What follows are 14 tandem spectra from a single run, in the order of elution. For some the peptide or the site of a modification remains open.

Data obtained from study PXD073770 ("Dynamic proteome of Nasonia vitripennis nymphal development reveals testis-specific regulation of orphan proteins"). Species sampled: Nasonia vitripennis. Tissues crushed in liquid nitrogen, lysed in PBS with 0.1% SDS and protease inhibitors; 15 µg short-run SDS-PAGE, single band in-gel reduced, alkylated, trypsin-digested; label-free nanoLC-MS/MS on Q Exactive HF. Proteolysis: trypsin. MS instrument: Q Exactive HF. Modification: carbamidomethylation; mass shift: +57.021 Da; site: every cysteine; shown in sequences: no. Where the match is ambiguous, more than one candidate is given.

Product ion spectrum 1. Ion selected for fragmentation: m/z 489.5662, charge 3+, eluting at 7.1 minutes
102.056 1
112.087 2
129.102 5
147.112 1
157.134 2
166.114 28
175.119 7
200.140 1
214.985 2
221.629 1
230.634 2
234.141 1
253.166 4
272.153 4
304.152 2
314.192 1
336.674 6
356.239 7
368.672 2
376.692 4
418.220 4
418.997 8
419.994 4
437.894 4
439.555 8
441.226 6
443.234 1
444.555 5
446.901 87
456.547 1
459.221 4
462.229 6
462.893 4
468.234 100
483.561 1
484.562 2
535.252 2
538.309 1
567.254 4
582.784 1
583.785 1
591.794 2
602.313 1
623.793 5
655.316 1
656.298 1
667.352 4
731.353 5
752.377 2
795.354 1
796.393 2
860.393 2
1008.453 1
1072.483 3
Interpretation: LRNM(+15.99)AEEM(+15.99)ERR - 0.99
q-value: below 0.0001
Fragment annotation: y1+ = 175.119; y2++ = 166.114; y3++ = 230.634; y4++ = 304.152; y5++ = 368.672; b5+ = 602.313; b6+ = 731.353; b7+ = 860.393; y2-NH3+ = 314.192; y3-NH3+ = 443.234; y3-H2O++ = 221.629; y4-CH4SO++ = 272.153; y5-CH4SO++ = 336.674; b2-NH3+ = 253.166; b5-CH4SO+ = 538.309; b6-CH4SO+ = 667.352; b7-CH4SO+ = 796.393; a3+ = 356.239; precursor-CH4SO+++ = 468.234; precursor-H2O+++ = 483.561; imm. E = 102.056; imm. R-NH3 = 112.087

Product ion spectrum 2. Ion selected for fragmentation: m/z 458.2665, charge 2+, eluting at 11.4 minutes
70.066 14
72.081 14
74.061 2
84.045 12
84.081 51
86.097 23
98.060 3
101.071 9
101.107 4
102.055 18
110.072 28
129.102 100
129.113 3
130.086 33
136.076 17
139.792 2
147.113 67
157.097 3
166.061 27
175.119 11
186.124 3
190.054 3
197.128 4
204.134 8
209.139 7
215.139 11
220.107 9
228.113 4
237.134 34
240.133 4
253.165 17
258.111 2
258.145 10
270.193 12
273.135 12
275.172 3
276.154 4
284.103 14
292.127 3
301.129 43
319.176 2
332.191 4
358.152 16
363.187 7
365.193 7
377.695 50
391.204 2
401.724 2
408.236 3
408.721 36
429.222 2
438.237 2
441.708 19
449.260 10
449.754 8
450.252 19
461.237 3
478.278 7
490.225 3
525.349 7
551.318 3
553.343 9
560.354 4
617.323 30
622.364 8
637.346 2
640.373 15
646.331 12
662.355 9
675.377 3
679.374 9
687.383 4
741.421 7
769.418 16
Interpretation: IRPSVSEK - 0.98
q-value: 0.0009
Fragment annotation: y1+ = 147.113; y2+ = 276.154; y3+ = 363.187; y6+ = 646.331; y7++ = 401.724; b2+ = 270.193; b5+ = 553.343; b6+ = 640.373; b7+ = 769.418; y1-H2O+ = 129.102; y1-NH3+ = 130.086; y2-H2O+ = 258.145; b2-NH3+ = 253.165; b6-H2O+ = 622.364; a5+ = 525.349; a7+ = 741.421; precursor-H2O++ = 449.260; precursor-NH3++ = 449.754; imm. P = 70.066; imm. V = 72.081; imm. E-H2O = 84.045; imm. K-NH3 = 84.081; imm. L/I = 86.097; imm. K = 101.107; imm. E = 102.055; imm. R = 129.113

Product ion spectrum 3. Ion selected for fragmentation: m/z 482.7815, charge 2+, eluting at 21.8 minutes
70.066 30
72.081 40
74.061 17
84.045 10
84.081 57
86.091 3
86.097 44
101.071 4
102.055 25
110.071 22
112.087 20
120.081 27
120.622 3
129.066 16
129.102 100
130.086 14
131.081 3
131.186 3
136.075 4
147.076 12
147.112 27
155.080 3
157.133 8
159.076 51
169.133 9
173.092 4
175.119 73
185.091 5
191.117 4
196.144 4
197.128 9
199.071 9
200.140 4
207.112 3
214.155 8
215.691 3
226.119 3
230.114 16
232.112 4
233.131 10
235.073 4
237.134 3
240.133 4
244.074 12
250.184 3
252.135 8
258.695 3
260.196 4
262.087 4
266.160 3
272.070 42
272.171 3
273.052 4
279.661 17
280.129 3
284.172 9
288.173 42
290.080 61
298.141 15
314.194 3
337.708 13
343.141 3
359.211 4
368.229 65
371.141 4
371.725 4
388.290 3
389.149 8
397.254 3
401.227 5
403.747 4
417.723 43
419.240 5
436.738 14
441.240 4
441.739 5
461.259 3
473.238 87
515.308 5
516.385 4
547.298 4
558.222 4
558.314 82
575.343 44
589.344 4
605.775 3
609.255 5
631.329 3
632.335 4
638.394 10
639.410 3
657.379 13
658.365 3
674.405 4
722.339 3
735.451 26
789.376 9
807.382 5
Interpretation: TGAPGAILHK - 0.99
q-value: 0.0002
Fragment annotation: y1+ = 147.112; y2+ = 284.172; y3+ = 397.254; y6+ = 638.394; y7+ = 735.451; y7++ = 368.229; y8++ = 403.747; b2+ = 159.076; b3+ = 230.114; y1-H2O+ = 129.102; y1-NH3+ = 130.086; y2-H2O+ = 266.160; a1+ = 74.061; a2+ = 131.081; GAP internal = 226.119; PGAILH internal = 589.344; imm. P = 70.066; imm. K-NH3 = 84.081; imm. L/I = 86.097; imm. H = 110.071

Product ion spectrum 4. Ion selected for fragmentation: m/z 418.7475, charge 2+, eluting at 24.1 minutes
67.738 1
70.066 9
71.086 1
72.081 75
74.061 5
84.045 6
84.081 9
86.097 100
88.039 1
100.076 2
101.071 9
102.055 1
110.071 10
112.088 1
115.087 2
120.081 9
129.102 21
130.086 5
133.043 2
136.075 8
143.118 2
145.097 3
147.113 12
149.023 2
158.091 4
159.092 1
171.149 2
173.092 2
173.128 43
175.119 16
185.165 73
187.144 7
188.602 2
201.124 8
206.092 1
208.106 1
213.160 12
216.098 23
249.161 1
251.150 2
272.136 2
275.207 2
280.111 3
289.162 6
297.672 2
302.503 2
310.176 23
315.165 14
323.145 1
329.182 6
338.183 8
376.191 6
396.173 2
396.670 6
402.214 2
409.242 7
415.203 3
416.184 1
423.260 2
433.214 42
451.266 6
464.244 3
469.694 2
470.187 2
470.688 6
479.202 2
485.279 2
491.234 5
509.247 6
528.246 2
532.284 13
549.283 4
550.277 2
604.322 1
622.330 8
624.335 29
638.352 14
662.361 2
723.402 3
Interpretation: LVSQVYK - 0.98
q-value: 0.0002
Fragment annotation: y1+ = 147.113; y2+ = 310.176; y3+ = 409.242; y5+ = 624.335; y6+ = 723.402; b2+ = 213.160; y1-H2O+ = 129.102; y1-NH3+ = 130.086; a2+ = 185.165; SQ internal = 216.098; VSQ internal = 315.165; imm. V = 72.081; imm. Q-NH3 = 84.045; imm. K-NH3 = 84.081; imm. L/I = 86.097; imm. Q = 101.071; imm. Y = 136.075

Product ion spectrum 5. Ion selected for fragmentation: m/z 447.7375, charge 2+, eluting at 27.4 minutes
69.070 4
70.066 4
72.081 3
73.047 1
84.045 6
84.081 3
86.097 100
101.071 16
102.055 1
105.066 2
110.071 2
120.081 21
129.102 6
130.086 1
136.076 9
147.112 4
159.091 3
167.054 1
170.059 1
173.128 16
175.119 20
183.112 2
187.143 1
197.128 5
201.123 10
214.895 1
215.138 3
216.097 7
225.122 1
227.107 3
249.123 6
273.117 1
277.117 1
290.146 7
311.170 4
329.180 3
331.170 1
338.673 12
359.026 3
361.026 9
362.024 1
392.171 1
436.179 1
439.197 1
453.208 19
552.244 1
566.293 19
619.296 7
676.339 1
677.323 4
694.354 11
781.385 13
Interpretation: ISQLYDR - 0.99
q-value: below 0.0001
Fragment annotation: y1+ = 175.119; y2+ = 290.146; y3+ = 453.208; y4+ = 566.293; y5+ = 694.354; y6+ = 781.385; b2+ = 201.123; b3+ = 329.180; y2-NH3+ = 273.117; y3-NH3+ = 436.179; y5-H2O+ = 676.339; y5-NH3+ = 677.323; y5-H2O++ = 338.673; b2-H2O+ = 183.112; b3-H2O+ = 311.170; a2+ = 173.128; SQ internal = 216.097; imm. Q-NH3 = 84.045; imm. L/I = 86.097; imm. Q = 101.071; imm. Y = 136.076

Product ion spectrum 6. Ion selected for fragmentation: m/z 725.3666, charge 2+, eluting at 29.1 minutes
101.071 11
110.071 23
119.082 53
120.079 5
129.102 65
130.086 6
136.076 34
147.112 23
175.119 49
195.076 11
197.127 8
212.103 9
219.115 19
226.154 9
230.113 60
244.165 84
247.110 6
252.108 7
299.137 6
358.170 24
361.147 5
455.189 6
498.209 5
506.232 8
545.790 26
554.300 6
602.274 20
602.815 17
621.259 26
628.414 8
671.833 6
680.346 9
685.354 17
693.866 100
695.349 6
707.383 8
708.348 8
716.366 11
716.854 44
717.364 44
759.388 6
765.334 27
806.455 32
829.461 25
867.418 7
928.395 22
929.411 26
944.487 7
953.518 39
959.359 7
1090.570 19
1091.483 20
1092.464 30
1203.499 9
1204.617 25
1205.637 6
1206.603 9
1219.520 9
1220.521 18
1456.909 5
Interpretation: SRFDDFKGPGPAR - 0.90
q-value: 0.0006
Fragment annotation: y1+ = 175.119; y6+ = 554.300; y8+ = 829.461; y9+ = 944.487; b4+ = 506.232; b5+ = 621.259; imm. F = 120.079

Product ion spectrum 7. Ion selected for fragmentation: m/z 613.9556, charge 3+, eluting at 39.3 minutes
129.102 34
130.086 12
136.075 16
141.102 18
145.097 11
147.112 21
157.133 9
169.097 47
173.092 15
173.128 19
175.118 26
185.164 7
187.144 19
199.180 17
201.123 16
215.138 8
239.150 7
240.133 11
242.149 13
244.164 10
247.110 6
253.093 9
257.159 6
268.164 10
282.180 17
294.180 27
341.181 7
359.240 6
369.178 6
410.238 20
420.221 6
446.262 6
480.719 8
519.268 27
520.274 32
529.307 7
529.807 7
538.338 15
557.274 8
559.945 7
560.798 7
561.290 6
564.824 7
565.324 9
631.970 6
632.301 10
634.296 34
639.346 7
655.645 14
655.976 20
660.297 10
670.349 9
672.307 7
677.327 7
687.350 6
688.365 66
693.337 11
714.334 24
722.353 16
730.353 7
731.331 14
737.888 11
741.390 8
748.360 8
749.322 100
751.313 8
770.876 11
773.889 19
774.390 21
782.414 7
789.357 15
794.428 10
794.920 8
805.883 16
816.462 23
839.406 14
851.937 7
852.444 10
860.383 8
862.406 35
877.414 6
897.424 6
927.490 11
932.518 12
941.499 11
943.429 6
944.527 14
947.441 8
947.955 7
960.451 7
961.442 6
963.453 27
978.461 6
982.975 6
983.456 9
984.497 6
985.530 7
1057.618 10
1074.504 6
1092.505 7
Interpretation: QGKYEAAETLDDCAIR - 0.95
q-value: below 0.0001
Fragment annotation: y1+ = 175.118; y3+ = 359.240; y4+ = 519.268; y5+ = 634.296; y6+ = 749.322; y7+ = 862.406; y8+ = 963.453; y9+ = 1092.505; b6+ = 677.327; b7+ = 748.360; b9+ = 978.461; b6-NH3+ = 660.297; b7-H2O+ = 730.353; b7-NH3+ = 731.331; b8-NH3+ = 860.383; b9-H2O++ = 480.719; b10-NH3+ = 1074.504; imm. Y = 136.075

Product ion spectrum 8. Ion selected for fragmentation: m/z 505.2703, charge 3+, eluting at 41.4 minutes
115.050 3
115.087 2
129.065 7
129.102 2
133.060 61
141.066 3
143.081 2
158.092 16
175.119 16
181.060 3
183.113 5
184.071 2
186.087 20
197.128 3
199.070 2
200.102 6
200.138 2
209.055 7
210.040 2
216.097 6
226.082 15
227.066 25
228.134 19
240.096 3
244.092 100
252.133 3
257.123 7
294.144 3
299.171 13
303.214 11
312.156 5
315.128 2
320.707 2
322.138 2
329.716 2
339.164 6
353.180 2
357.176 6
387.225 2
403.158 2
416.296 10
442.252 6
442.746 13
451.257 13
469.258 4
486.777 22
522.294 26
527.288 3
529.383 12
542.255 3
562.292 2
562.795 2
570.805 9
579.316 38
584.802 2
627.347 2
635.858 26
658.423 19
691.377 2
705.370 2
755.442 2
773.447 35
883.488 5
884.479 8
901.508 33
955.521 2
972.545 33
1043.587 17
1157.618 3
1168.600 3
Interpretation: DQINAAQDELIKR - 0.99
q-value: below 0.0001
Fragment annotation: y1+ = 175.119; y2+ = 303.214; y3+ = 416.296; y4+ = 529.383; y5+ = 658.423; y5++ = 329.716; y6+ = 773.447; y6++ = 387.225; y7+ = 901.508; y7++ = 451.257; y8+ = 972.545; y8++ = 486.777; y9+ = 1043.587; y9++ = 522.294; y10+ = 1157.618; y10++ = 579.316; y11++ = 635.858; b2+ = 244.092; b3+ = 357.176; b5+ = 542.255; y1-NH3+ = 158.092; y3-NH3++ = 200.138; y5-H2O++ = 320.707; y6-H2O+ = 755.442; y7-H2O+ = 883.488; y7-NH3+ = 884.479; y7-H2O++ = 442.252; y7-NH3++ = 442.746; y8-NH3+ = 955.521; y10-NH3++ = 570.805; y11-NH3++ = 627.347; y12-NH3++ = 691.377; b2-H2O+ = 226.082; b2-NH3+ = 227.066; b3-H2O+ = 339.164; a2+ = 216.097; AA-CO internal = 115.087; AA internal = 143.081; NA internal = 186.087; AQ internal = 200.102; IN internal = 228.134; NAA internal = 257.123; INA internal = 299.171; AQD internal = 315.128

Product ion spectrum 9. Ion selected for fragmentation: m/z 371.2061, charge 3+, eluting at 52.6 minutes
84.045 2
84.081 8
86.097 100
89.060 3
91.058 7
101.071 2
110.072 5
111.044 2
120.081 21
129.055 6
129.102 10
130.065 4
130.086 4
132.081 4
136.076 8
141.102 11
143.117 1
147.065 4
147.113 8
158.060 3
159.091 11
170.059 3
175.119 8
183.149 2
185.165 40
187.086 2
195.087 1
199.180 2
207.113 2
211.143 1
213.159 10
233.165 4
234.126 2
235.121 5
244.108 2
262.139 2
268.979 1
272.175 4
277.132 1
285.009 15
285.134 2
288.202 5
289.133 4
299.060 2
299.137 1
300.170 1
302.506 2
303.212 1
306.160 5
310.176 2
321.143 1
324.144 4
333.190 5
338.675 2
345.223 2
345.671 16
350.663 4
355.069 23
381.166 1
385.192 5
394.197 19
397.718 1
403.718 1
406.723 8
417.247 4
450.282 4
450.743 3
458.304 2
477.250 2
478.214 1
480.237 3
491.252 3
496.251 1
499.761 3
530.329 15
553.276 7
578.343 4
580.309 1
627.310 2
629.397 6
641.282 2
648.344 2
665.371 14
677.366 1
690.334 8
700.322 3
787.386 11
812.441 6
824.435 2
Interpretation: IWFSQFKR - 0.99
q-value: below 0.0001
Fragment annotation: y1+ = 175.119; y2+ = 303.212; y3+ = 450.282; y4+ = 578.343; y5+ = 665.371; y5++ = 333.190; y6+ = 812.441; y6++ = 406.723; y7++ = 499.761; b2+ = 300.170; y5-NH3+ = 648.344; y6-H2O++ = 397.718; y7-NH3++ = 491.252; a2+ = 272.175; imm. Q-NH3 = 84.045; imm. K-NH3 = 84.081; imm. L/I = 86.097; imm. Q = 101.071; imm. F = 120.081; imm. W = 159.091

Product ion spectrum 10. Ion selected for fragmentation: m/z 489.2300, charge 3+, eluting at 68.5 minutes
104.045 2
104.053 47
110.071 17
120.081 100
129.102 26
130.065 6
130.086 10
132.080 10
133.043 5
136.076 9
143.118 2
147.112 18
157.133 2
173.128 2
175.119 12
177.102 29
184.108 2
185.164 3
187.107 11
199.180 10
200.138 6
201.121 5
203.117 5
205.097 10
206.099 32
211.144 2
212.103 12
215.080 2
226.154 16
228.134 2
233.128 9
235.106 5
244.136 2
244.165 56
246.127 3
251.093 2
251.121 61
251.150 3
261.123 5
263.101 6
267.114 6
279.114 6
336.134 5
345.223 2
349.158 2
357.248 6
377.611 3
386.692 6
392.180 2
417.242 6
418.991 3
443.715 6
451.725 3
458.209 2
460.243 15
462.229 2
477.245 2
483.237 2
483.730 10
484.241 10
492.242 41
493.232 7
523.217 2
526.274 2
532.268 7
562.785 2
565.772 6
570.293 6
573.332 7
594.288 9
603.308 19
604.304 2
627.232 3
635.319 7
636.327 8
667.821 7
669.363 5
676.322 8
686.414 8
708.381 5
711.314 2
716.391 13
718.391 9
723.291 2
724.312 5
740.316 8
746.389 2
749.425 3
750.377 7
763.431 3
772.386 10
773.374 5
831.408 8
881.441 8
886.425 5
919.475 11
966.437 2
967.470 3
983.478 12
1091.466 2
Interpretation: MFGFPNHM(+15.99)MLPK - 0.50; MFGFPNHMM(+15.99)LPK - 0.50
The fragments leave the site open.
Fragment annotation, taking the likeliest candidate: y1+ = 147.112; y2+ = 244.165; y3+ = 357.248; y5+ = 635.319; y6+ = 772.386; y6++ = 386.692; y7+ = 886.425; y7++ = 443.715; y8+ = 983.478; y8++ = 492.242; y9++ = 565.772; y10++ = 594.288; y11++ = 667.821; b2+ = 279.114; b3+ = 336.134; y1-H2O+ = 129.102; y1-NH3+ = 130.086; y2-H2O+ = 226.154; y6-CH4SO+ = 708.381; y8-CH4SO+ = 919.475; y8-NH3+ = 966.437; y8-CH4SO++ = 460.243; y8-NH3++ = 483.730; a2+ = 251.121; FG-CO internal = 177.102; PN-CO internal = 184.108; FG internal = 205.097; LP internal = 211.144; PN internal = 212.103; PNH internal = 349.158; PNHM(+15.99)M internal = 627.232; PNHM(+15.99)ML internal = 740.316; imm. M = 104.053; imm. H = 110.071; imm. F = 120.081

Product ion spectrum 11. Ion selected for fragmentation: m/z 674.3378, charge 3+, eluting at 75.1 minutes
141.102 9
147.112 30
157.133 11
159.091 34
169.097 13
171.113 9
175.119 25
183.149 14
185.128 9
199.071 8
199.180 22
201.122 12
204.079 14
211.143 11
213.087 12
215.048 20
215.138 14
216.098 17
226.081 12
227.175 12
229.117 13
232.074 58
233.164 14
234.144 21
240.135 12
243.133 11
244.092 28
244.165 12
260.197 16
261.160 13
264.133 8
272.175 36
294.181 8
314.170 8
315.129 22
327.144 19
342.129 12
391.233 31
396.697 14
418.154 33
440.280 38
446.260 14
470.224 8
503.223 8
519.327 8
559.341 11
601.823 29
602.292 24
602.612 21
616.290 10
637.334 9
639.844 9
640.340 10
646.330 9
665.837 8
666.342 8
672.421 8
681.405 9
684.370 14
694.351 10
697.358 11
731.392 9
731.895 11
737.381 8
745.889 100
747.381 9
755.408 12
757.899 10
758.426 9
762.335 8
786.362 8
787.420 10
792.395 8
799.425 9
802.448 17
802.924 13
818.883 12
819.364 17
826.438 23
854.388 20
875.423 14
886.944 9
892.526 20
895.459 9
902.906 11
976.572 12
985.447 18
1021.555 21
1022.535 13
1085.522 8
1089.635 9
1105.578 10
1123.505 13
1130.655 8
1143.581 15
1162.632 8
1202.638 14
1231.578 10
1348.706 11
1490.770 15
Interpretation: ACWIPDEKEGYLLGEIK - 0.99
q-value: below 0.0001
Fragment annotation: y1+ = 147.112; y2+ = 260.197; y4+ = 446.260; y5+ = 559.341; y6+ = 672.421; y9+ = 1021.555; y11++ = 639.844; y12++ = 697.358; y13+ = 1490.770; y13++ = 745.889; b2+ = 232.074; b3+ = 418.154; y13-NH3++ = 737.381; a2+ = 204.079; PDE internal = 342.129; PDEK internal = 470.224; imm. W = 159.091; y11++ 13C = 640.340
Looks chimeric with: NEAIELGESTNDLLKPFK [z=3] - b2+ = 244.092; y2+ = 294.181; b3+ = 315.129; y3+ = 391.233; y4+ = 519.327; y12+ = 1348.706

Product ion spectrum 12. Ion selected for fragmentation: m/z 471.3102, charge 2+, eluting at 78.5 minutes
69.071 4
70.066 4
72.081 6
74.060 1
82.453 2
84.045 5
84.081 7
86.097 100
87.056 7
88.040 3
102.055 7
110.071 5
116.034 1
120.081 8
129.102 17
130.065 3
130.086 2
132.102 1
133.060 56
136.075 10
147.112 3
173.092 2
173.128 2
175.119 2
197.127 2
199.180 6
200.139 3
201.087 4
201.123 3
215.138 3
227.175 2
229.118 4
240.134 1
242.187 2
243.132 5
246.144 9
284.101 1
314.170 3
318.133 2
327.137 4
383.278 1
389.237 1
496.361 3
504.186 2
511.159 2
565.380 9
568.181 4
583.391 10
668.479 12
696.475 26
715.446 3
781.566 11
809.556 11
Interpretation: RLLISLLN - 0.98
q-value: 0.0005
Fragment annotation: y1+ = 133.060; y2+ = 246.144; b3+ = 383.278; b4+ = 496.361; b5+ = 583.391; b6+ = 696.475; b7+ = 809.556; y1-NH3+ = 116.034; y2-NH3+ = 229.118; b5-H2O+ = 565.380; a6+ = 668.479; a7+ = 781.566; IS-CO internal = 173.128; LL-CO internal = 199.180; IS internal = 201.123; LL internal = 227.175; imm. L/I = 86.097; imm. N = 87.056

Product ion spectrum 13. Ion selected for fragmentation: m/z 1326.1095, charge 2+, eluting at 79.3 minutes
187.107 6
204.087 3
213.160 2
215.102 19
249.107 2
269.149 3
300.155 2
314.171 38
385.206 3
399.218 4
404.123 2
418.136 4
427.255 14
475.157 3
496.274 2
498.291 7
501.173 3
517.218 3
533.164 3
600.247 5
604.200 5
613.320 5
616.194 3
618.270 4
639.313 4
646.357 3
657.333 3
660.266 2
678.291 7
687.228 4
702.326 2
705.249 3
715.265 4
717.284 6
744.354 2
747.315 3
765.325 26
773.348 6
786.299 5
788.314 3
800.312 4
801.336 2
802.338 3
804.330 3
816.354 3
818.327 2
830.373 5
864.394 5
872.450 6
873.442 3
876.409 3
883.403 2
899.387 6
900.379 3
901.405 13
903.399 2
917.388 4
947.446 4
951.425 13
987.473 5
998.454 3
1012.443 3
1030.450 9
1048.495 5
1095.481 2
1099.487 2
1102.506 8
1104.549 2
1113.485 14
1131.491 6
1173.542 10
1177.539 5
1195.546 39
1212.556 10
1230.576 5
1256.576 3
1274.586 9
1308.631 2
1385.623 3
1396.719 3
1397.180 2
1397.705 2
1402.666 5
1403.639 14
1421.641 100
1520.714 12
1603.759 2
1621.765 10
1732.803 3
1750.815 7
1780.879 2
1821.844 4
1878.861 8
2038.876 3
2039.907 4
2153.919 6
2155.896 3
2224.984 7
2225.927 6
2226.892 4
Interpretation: DVVIADCGAETVPEPFSVSKDDATE - 0.99
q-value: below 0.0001
Fragment annotation: y2+ = 249.107; y6+ = 678.291; y7+ = 765.325; y8+ = 864.394; y9+ = 951.425; y11+ = 1195.546; y13+ = 1421.641; y14+ = 1520.714; y15+ = 1621.765; y16+ = 1750.815; y17+ = 1821.844; y18+ = 1878.861; y19+ = 2038.876; y20+ = 2153.919; y21+ = 2224.984; b2+ = 215.102; b3+ = 314.171; b4+ = 427.255; b5+ = 498.291; b6+ = 613.320; b7+ = 773.348; b8+ = 830.373; b9+ = 901.405; b10+ = 1030.450; b11+ = 1131.491; b12+ = 1230.576; y7-H2O+ = 747.315; y11-H2O+ = 1177.539; y13-H2O+ = 1403.639; y13-H2O++ = 702.326; y15-H2O+ = 1603.759; y16-H2O+ = 1732.803; b9-H2O+ = 883.403; b10-H2O+ = 1012.443; b11-H2O+ = 1113.485; b12-H2O+ = 1212.556; a2+ = 187.107; VI internal = 213.160; IAD internal = 300.155; ADCG internal = 404.123; CGAE internal = 418.136; PFSVSK internal = 646.357

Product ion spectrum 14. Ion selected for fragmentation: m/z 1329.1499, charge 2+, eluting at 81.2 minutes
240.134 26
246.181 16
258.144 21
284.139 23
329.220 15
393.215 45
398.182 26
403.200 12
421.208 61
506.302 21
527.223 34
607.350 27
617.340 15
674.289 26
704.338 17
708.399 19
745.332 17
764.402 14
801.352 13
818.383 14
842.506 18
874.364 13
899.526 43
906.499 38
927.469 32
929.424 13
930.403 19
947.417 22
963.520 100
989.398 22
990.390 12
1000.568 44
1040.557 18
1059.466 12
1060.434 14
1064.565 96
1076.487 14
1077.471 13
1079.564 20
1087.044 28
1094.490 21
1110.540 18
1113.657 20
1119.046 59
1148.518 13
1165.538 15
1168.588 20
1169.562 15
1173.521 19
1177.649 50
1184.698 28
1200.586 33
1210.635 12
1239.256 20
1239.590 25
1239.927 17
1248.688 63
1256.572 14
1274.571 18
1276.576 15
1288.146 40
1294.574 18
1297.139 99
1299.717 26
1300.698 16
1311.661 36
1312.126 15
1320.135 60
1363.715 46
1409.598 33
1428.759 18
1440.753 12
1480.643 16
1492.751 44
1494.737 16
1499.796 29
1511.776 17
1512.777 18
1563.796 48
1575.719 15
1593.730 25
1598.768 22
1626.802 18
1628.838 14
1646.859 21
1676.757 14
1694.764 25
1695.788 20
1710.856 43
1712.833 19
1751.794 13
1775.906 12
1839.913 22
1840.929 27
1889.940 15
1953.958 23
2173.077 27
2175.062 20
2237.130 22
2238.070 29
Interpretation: EKYPWNEFAEDALTGPTTTLM(+15.99)VK - 0.99
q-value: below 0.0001
Fragment annotation: y2+ = 246.181; y3+ = 393.215; y4+ = 506.302; y5+ = 607.350; y6+ = 708.399; y8+ = 906.499; y9+ = 963.520; y10+ = 1064.565; y11+ = 1177.649; y12+ = 1248.688; y13+ = 1363.715; y14+ = 1492.751; y15+ = 1563.796; y16+ = 1710.856; y17+ = 1839.913; y18+ = 1953.958; y20++ = 1119.046; y21++ = 1200.586; b2+ = 258.144; b3+ = 421.208; b5+ = 704.338; b6+ = 818.383; b7+ = 947.417; b8+ = 1094.490; b9+ = 1165.538; b10+ = 1294.574; b11+ = 1409.598; b12+ = 1480.643; b13+ = 1593.730; b14+ = 1694.764; b15+ = 1751.794; b19++ = 1076.487; y3-CH4SO+ = 329.220; y9-CH4SO+ = 899.526; y10-CH4SO+ = 1000.568; y11-CH4SO+ = 1113.657; y13-CH4SO+ = 1299.717; y14-CH4SO+ = 1428.759; y15-CH4SO+ = 1499.796; y16-CH4SO+ = 1646.859; y17-CH4SO+ = 1775.906; y18-CH4SO+ = 1889.940; y20-CH4SO+ = 2173.077; y20-CH4SO++ = 1087.044; y20-NH3++ = 1110.540; b2-H2O+ = 240.134; b3-H2O+ = 403.200; b6-NH3+ = 801.352; b7-H2O+ = 929.424; b7-NH3+ = 930.403; b8-NH3+ = 1077.471; b9-NH3+ = 1148.518; b10-H2O+ = 1276.576; b13-H2O+ = 1575.719; b14-H2O+ = 1676.757; precursor-CH4SO++ = 1297.139; precursor-H2O++ = 1320.135; PW internal = 284.139; PWN internal = 398.182; PWNE internal = 527.223; PWNEF internal = 674.289; PWNEFA internal = 745.332; y17+ 13C = 1840.929